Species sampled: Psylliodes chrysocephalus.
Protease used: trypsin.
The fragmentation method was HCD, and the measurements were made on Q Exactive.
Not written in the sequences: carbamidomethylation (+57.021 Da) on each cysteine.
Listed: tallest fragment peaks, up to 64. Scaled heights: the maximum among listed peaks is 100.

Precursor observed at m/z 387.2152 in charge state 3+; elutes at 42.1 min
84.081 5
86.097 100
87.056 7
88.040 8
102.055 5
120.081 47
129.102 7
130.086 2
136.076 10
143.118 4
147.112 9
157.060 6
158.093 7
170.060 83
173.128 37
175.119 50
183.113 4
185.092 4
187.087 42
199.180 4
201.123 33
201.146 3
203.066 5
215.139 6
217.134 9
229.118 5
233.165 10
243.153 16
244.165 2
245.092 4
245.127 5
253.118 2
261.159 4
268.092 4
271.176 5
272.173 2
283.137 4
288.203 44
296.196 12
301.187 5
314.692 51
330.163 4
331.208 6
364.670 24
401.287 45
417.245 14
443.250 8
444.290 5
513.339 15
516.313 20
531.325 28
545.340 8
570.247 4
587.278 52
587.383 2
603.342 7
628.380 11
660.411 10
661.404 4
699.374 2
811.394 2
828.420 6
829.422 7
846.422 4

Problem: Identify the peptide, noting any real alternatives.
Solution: LSIENSDLLR
Match confidence: 99%

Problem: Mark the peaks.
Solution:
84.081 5 ?
86.097 100 immonium L/I
87.056 7 immonium N
88.040 8 immonium D
102.055 5 immonium E
120.081 47 ?
129.102 7 ?
130.086 2 ?
136.076 10 ?
143.118 4 ?
147.112 9 ?
157.060 6 ?
158.093 7 y1-NH3
170.060 83 ?
173.128 37 a2
175.119 50 y1
183.113 4 b2-H2O
185.092 4 ?
187.087 42 ?
199.180 4 ?
201.123 33 b2
201.146 3 y3 2+
203.066 5 int. SD
215.139 6 ?
217.134 9 ?
229.118 5 int. DL
233.165 10 ?
243.153 16 ?
244.165 2 ?
245.092 4 ?
245.127 5 ?
253.118 2 ?
261.159 4 ?
268.092 4 ?
271.176 5 y2-NH3
272.173 2 ?
283.137 4 ?
288.203 44 y2
296.196 12 b3-H2O
301.187 5 ?
314.692 51 ?
330.163 4 int. SIE
331.208 6 ?
364.670 24 ?
401.287 45 y3
417.245 14 ?
443.250 8 b4
444.290 5 ?
513.339 15 ?
516.313 20 y4
531.325 28 ?
545.340 8 ?
570.247 4 ?
587.278 52 ?
587.383 2 ?
603.342 7 y5
628.380 11 ?
660.411 10 ?
661.404 4 ?
699.374 2 y6-H2O
811.394 2 ?
828.420 6 y7-H2O
829.422 7 ?
846.422 4 y7

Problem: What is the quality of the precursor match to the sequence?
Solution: By calculation the m/z is 387.2154, which means an error of -0.6 ppm.